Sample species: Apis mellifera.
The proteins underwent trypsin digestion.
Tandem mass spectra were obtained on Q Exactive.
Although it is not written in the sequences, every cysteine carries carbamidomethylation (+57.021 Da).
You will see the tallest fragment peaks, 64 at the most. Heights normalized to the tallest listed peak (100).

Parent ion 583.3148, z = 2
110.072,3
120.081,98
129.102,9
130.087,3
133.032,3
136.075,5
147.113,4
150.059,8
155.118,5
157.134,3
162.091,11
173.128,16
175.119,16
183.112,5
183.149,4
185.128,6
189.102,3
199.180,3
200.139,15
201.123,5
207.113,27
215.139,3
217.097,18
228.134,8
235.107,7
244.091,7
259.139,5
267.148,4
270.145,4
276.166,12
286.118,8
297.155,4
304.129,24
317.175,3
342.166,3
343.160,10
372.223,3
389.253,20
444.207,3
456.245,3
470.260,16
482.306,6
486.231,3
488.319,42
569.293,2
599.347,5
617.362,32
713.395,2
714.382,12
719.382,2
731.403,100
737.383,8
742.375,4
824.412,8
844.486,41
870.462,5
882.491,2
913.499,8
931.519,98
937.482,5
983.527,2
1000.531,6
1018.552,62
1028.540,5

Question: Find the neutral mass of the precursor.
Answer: Neutral mass = 2 × (m/z − 1.00728) = 1164.615 Da.

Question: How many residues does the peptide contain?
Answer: 10 residues long.

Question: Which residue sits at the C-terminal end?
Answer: R, arginine.

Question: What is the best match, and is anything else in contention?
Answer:
1. FSSLNEVITR (almost certain, 99%)

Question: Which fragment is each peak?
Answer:
120.081  immonium F
173.128  int. SL-CO
175.119  y1
183.112  int. SL-H2O
200.139  int. LN-CO
201.123  int. SL
207.113  a2
215.139  int. IT
217.097  b2-H2O
228.134  int. LN
235.107  b2
244.091  int. NE
259.139  y2-NH3
276.166  y2
304.129  b3-H2O
343.160  int. NEV
372.223  y3-NH3
389.253  y3
444.207  int. SLNE
456.245  int. LNEV
488.319  y4
599.347  y5-H2O
617.362  y5
713.395  y6-H2O
714.382  y6-NH3
731.403  y6
844.486  y7
931.519  y8
1018.552  y9

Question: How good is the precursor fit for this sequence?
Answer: From the calculated m/z, 583.3142, an error of +1.0 ppm follows.

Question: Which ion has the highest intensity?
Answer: m/z 731.403 corresponds to y6, i.e. the last 6 residues (NEVITR), charge 1+.